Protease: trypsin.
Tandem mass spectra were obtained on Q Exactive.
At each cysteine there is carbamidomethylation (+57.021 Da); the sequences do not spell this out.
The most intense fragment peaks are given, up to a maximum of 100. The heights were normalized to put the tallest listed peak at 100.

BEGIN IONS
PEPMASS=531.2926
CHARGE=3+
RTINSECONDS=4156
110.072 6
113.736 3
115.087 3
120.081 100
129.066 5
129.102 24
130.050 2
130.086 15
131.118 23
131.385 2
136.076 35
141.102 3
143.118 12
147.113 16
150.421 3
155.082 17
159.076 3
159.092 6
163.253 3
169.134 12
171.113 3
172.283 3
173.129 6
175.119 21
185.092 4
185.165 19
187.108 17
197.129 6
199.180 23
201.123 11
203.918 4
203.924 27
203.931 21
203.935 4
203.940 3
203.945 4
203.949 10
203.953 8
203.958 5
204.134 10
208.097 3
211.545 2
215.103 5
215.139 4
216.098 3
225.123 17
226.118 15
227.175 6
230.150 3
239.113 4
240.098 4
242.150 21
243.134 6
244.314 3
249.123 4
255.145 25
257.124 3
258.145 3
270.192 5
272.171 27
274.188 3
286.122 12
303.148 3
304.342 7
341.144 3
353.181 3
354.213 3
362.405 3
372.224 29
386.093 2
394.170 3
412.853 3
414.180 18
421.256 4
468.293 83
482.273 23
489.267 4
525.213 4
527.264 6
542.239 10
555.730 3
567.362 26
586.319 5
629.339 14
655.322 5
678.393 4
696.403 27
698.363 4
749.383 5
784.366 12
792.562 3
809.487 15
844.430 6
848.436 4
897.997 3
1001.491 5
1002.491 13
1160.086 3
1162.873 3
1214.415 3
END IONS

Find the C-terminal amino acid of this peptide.
Arginine (R)

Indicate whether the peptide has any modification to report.
The answer is no.

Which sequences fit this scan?
IQPGMQQLEVPVPR, probability 0.99

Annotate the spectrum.
175.119 y1+; 225.123 b2-NH3+; 242.150 b2+; 255.145 y2-NH3+; 272.171 y2+; 286.122 int(PGM); 354.213 y3-NH3+; 414.180 int(QPGM); 468.293 y4+; 527.264 b5+; 542.239 int(PGMQQ); 567.362 y5+; 655.322 b6+; 678.393 y6-H2O+; 696.403 y6+; 809.487 y7+

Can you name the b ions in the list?
b2, b5 and b6.

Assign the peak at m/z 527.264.
m/z 527.264 corresponds to b5+, i.e. the first 5 residues (IQPGM), charge 1+.

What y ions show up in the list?
y1, y2, y4, y5, y6 and y7.

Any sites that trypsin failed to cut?
Zero.